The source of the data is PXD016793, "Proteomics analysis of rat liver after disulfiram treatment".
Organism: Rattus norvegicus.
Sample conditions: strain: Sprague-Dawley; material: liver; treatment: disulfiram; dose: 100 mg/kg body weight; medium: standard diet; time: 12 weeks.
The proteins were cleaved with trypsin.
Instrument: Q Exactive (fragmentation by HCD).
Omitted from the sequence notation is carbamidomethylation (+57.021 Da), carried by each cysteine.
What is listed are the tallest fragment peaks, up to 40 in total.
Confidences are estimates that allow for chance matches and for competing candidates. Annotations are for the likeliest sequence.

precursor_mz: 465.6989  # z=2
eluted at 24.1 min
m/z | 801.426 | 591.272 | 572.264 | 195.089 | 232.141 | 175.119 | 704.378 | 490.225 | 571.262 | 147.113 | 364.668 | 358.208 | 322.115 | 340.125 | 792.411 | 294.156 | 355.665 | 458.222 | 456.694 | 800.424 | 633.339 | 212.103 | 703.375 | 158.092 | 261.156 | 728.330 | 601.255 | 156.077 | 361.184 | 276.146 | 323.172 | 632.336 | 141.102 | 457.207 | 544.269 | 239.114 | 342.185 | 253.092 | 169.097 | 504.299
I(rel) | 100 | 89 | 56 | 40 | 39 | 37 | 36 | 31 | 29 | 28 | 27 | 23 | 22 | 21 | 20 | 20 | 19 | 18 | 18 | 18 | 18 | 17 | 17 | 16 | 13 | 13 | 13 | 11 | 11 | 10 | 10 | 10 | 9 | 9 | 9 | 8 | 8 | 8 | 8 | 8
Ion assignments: {"175.119": "y1 +R", "232.141": "y2 +G", "361.184": "y3 +E", "490.225": "y4 +E", "591.272": "y5 +T", "728.330": "y6 +H", "364.668": "y6^2+", "340.125": "b3 +SDH", "158.092": "y1-NH3", "355.665": "y6-H2O^2+", "322.115": "b3-H2O", "456.694": "precursor-H2O^2+"}
Peptide: SDHTEEGR
Assignment confidence: 99%
Mods: none; Chemical formula: C35H55N13O17; Calculated monoisotopic mass: 929.3839 Da; Precursor error: -0.7 ppm; Backbone bonds with an ion: 6 of 7; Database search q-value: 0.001; Species: Rattus norvegicus; Measured neutral mass: 929.383 Da; Specificity: one end was not made by the enzyme; Order not shown by the fragments: S1-D2